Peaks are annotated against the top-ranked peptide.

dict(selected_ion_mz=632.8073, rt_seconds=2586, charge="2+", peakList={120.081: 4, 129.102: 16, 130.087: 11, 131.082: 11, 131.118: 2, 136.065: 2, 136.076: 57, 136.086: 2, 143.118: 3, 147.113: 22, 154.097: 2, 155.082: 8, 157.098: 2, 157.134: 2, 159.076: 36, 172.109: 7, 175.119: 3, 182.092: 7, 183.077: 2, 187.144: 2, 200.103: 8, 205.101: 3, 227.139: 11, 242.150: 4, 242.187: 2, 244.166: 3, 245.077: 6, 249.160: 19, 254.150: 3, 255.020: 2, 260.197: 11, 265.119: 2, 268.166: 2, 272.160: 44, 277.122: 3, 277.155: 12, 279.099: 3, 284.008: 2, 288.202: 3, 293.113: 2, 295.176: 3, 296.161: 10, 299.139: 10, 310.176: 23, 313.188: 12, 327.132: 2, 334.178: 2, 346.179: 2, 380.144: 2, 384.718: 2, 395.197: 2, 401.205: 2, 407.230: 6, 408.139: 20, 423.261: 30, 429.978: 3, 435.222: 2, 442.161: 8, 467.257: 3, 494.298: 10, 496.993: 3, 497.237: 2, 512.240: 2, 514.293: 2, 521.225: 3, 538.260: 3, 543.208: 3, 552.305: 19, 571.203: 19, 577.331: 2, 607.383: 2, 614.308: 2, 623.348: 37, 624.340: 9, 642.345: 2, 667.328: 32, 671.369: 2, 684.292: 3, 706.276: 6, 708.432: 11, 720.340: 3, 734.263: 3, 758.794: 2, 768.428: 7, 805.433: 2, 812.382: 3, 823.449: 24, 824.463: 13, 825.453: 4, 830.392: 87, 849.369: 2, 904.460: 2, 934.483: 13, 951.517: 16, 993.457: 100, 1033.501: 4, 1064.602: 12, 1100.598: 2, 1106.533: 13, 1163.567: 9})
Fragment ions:
147.113,y1
260.197,y2
423.261,y3
552.305,y4
667.328,y5
830.392,y6
993.457,y7
497.237,y7++
1106.533,y8
1163.567,y9
159.076,b2
272.160,b3
435.222,b4
129.102,y1-H2O
130.087,y1-NH3
242.187,y2-H2O
812.382,y6-H2O
254.150,b3-H2O
131.082,a2
244.166,a3
407.230,a4
245.077,internal-DE
249.160,internal-LY-CO
265.119,internal-EY-CO
277.155,internal-LY
279.099,internal-YD
293.113,internal-EY
299.139,internal-YY-CO
327.132,internal-YY
334.178,internal-GLY
408.139,internal-YDE
442.161,internal-YYD
521.225,internal-DEYL
571.203,internal-YYDE
136.076,Y immonium
Proposed peptides: {"TGLYYDEYLK": "99%"}
Calculated monoisotopic mass: 1263.6023 Da
Intensity explained: 64%
Species: Homo sapiens

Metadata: The sample originates from Homo sapiens. Fragmentation technique: HCD.